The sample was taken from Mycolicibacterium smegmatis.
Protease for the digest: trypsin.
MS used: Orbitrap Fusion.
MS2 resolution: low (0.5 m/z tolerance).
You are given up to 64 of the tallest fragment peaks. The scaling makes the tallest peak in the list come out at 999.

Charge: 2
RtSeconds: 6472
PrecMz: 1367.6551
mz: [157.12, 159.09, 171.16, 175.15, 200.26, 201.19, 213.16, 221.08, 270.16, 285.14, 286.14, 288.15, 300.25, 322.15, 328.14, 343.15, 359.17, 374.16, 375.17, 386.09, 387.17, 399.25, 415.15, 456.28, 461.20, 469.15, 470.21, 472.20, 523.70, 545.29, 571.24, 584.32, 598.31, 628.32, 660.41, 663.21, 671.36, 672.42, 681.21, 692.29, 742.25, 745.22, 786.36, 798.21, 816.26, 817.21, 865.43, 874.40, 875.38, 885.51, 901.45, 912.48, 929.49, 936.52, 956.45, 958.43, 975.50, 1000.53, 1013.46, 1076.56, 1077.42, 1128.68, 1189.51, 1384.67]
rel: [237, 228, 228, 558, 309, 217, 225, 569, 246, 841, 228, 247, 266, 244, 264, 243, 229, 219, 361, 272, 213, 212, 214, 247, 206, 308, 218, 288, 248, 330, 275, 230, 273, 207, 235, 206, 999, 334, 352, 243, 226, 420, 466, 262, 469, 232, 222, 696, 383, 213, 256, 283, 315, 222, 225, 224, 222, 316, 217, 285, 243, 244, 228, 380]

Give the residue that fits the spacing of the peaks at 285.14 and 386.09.
For a gap of 100.95, the match is threonine (T), with residue mass 101.05.

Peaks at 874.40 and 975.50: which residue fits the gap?
With a residue mass of 101.05, threonine (T) matches the gap of 101.10.

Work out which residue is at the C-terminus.
Arginine [R].

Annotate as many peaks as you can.
ion	m/z
y1	175.15
y3	375.17
y7	874.40
y8	975.50
y9	1076.56
y10	1189.51
b2	285.14
b3	386.09
b6	745.22
b7	816.26
b8	929.49
b9	1000.53
y1-H2O	157.12
y8-NH3	958.43
b4-H2O	469.15
b5-H2O	598.31
b7-H2O	798.21
a8	901.45
W immonium	159.09
b7 13C	817.21
y7 13C	875.38
y9 13C	1077.42

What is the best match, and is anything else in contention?
M[+15.9949]HTTEEALAIVDAFLTTPWSEAER, probability 0.99

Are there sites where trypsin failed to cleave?
No missed sites.

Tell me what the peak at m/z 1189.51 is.
The m/z 1189.51 peak is y10, meaning the last 10 residues (LTTPWSEAER), charge 1+.